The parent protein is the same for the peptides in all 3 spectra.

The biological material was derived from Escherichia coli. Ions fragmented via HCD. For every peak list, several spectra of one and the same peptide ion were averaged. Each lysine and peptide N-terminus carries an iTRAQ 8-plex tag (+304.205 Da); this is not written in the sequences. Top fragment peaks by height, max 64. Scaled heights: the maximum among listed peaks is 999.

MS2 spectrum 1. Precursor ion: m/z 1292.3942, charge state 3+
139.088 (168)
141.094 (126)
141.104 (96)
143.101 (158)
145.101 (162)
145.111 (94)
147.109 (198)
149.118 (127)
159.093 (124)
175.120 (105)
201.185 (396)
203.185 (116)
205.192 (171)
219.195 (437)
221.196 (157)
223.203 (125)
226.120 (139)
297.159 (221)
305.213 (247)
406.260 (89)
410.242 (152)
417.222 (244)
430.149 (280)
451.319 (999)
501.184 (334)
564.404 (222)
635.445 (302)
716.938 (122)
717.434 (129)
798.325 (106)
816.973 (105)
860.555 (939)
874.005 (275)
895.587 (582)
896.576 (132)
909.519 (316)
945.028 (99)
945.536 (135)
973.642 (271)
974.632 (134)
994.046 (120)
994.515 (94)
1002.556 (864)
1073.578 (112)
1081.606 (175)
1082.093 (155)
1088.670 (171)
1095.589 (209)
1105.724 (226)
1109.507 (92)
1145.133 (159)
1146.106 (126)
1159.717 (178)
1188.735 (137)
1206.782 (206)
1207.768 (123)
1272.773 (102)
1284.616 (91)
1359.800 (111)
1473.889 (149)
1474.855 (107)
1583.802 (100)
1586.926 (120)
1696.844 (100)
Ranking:
1. TGKPITPEAENAADWVLNSLADLPQAIK	very strong
Marked peaks: 159.09 is imm. W, 226.12 is int PQ, 297.16 is int PQA, 305.21 is tag ion, 406.26 is b1+, 410.24 is int LPQA, 451.32 is y1+, 564.40 is y2+, 635.45 is y3+, 716.94 is b8++, 717.43 is b8++ isotope, 816.97 is b10++, 860.56 is y5+, 874.01 is b11++, 895.59 is b3+, 896.58 is b3+ isotope, 909.52 is b12++, 945.03 is b13++, 945.54 is b13++ isotope, 973.64 is y6+, 974.63 is b4-H2O+, 994.05 is y15++, 1002.56 is b14++, 1088.67 is y7+, 1095.59 is b15++, 1105.72 is b5+, 1145.13 is b16++, 1159.72 is y8+, 1188.74 is b6-H2O+, 1206.78 is b6+, 1207.77 is b6+ isotope, 1272.77 is y9+, 1359.80 is y10+, 1473.89 is y11+, 1586.93 is y12+

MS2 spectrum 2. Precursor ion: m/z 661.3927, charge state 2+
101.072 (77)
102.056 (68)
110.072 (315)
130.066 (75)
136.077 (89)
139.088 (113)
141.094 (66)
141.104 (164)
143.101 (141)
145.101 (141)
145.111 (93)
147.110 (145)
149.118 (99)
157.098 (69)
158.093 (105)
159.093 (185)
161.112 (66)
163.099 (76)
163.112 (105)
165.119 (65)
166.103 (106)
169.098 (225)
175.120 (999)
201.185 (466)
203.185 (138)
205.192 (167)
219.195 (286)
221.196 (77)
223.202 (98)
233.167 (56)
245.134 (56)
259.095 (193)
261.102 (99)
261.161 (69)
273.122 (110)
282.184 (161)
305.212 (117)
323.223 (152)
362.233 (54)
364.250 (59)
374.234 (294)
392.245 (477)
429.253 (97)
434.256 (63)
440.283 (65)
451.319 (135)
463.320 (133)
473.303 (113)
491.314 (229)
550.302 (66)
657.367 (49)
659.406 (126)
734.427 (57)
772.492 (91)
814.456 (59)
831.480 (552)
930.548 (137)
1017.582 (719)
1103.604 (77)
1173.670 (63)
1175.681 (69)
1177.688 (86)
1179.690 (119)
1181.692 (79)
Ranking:
1. SVPAIFLDR	very strong
Marked peaks: 158.09 is y1-NH3+, 175.12 is y1+, 273.12 is y2-NH3+, 282.18 is int PAI, 305.21 is tag ion, 364.25 is a1+, 392.25 is b1+, 429.25 is int PAIF, 463.32 is a2+, 473.30 is b2-H2O+, 491.31 is b2+, 550.30 is y4+, 657.37 is int PAIFLD, 659.41 is b4+, 734.43 is y6+, 772.49 is b5+, 814.46 is y7-NH3+, 831.48 is y7+, 930.55 is y8+

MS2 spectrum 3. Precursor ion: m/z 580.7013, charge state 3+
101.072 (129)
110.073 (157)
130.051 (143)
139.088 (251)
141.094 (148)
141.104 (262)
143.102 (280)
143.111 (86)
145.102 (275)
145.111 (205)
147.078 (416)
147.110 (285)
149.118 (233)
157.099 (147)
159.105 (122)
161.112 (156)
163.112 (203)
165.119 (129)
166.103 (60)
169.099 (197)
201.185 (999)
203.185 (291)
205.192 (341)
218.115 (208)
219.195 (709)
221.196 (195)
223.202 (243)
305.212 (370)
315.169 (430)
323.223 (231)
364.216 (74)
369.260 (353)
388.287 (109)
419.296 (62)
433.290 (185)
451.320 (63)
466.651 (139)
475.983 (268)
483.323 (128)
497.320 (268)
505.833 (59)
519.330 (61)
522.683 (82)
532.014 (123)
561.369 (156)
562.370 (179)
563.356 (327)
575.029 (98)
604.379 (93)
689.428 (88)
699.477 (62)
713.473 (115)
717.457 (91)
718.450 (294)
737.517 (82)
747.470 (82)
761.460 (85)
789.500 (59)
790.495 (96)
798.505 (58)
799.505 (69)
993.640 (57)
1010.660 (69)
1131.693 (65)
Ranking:
1. KQQKPAQ	very strong
Marked peaks: 101.07 is imm. Q, 130.05 is y1-NH3+, 147.08 is y1+, 218.12 is y2+, 305.21 is tag ion, 315.17 is y3+, 369.26 is b1++, 433.29 is b2++, 497.32 is b3++, 575.03 is p-NH3+++, 689.43 is int QQK, 713.47 is b4++, 737.52 is b1+, 747.47 is y4+, 993.64 is b3+

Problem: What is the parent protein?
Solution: D-glycero-beta-D-manno-heptose-1,7-bisphosphate 7-phosphatase (gmhB, P63228).

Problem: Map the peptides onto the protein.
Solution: SVPAIFLDR (4-12), TGKPITPEAENAADWVLNSLADLPQAIK (157-184), KQQKPAQ (185-191).

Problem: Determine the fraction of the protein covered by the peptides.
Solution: That is 44 of 191 residues, so 23%.